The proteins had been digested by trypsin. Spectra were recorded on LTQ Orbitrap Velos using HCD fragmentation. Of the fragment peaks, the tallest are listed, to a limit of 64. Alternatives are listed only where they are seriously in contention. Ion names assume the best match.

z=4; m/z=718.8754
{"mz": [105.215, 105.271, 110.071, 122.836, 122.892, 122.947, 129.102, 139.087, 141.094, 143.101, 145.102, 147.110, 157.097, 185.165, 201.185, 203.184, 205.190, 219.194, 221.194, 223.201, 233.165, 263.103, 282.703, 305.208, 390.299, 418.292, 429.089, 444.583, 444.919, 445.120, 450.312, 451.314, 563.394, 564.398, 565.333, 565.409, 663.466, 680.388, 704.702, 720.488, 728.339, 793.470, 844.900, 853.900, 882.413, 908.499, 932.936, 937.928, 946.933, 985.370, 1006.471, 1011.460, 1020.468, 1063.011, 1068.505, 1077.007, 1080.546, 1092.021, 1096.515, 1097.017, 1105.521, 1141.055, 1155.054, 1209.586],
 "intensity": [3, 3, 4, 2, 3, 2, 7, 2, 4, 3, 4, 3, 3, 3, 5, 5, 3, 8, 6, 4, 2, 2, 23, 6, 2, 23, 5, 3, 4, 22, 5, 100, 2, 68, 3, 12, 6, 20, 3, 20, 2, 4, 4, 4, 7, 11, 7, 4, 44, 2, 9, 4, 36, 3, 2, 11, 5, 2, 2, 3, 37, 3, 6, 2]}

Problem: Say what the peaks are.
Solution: 451.314 y1 +K[iTRAQ8plex], 564.398 y2 +L, 282.703 y2(2+), 663.466 y3 +V, 720.488 y4 +G, 418.292 b1 +[iTRAQ8plex]-I, 680.388 b3 +FD, 793.470 b4 +L, 908.499 b5 +D, 1080.546 b7 +GD, 1209.586 b8 +E, 853.900 b12(2+), 882.413 b13(2+) +G, 946.933 b14(2+) +E, 1020.468 b15(2+) +F, 1077.007 b16(2+) +L, 1105.521 b17(2+) +G, 1155.054 b18(2+) +V, 844.900 b12-18(2+), 937.928 b14-18(2+), 1011.460 b15-18(2+), 1096.515 b17-18(2+), 390.299 a1, 129.102 internal GV-28, 157.097 internal GV, 263.103 internal FD, 110.071 H immonium, 305.208 tag ion, 565.409 y2 iso1, 1097.017 b17-18(2+) iso1

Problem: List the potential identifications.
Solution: [iTRAQ8plex]-IFDLDGDEC[Carbamidomethyl]LSHGEFLGVLK[iTRAQ8plex]
Posterior probability: 0.90